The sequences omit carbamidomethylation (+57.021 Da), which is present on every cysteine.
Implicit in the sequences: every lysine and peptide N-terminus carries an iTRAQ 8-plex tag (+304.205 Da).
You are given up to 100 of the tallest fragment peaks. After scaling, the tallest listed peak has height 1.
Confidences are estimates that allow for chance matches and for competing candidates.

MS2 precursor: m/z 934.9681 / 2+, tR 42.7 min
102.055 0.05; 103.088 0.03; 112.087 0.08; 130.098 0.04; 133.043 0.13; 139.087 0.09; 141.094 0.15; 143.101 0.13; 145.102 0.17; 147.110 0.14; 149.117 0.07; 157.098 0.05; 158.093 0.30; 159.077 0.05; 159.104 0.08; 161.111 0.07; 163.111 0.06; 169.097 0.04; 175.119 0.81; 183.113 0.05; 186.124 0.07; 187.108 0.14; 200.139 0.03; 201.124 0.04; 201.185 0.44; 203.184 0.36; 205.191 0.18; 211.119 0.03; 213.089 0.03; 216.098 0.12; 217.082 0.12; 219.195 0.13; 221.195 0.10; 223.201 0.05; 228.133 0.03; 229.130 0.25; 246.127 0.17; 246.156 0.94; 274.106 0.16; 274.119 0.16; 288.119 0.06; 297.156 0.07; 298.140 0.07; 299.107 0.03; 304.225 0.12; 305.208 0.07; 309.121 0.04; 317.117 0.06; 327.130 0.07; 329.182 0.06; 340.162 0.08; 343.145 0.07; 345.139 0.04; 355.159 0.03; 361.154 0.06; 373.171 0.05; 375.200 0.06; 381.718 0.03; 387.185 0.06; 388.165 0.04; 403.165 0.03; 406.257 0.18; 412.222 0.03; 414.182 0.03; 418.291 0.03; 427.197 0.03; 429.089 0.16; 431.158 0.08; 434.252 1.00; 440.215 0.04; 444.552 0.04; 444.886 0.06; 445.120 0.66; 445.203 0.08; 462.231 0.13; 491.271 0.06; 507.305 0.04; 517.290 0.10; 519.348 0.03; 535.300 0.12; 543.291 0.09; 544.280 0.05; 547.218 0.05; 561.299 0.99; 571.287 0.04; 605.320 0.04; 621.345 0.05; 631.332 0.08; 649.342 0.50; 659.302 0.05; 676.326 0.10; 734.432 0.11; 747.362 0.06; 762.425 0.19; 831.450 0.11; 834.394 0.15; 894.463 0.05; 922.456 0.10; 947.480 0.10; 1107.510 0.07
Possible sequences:
#1 ETNLCLSADVSEAR - 0.99
Matched intensity: 64% | Bond coverage: 13 of 13 | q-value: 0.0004 | From protein: Uridine 5'-monophosphate synthase (Umps, A0ABK0M2N2) | Residues: 251-264 | Neutral mass: 1867.922 Da
Peak annotations:
102.055: imm E
112.087: imm R-NH3
133.043: imm C(cam)
158.093: y1-NH3
159.077: SA internal
169.097: VS-H2O internal
175.119: y1
183.113: LS-H2O internal
187.108: VS internal
200.139: NL-CO internal
201.124: LS internal
216.098: TN internal
217.082: SE internal
228.133: NL internal
229.130: y2-NH3
246.127: LC-CO internal
246.156: y2
274.106: SAD internal
274.119: LC internal
288.119: SEA internal
305.208: whole tag
329.182: TNL internal
343.145: CLS-H2O internal
361.154: CLS internal
373.171: SADV internal
375.200: y3
387.185: LSAD internal
388.165: NLC internal
406.257: a1
434.252: b1
445.203: y4-NH3
462.231: y4
507.305: a2
517.290: b2-H2O
535.300: b2
543.291: y5-H2O
561.299: y5
621.345: a3
631.332: b3-H2O
649.342: b3
659.302: y6-NH3
676.326: y6
734.432: a4
747.362: y7
762.425: b4
834.394: y8
894.463: a5
922.456: b5
947.480: y9
1107.510: y10

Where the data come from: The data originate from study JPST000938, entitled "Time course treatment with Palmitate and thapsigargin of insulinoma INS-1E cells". The sample is from Rattus rattus. Proteolysis: trypsin. Instrument and fragmentation method: LTQ Orbitrap Velos, HCD.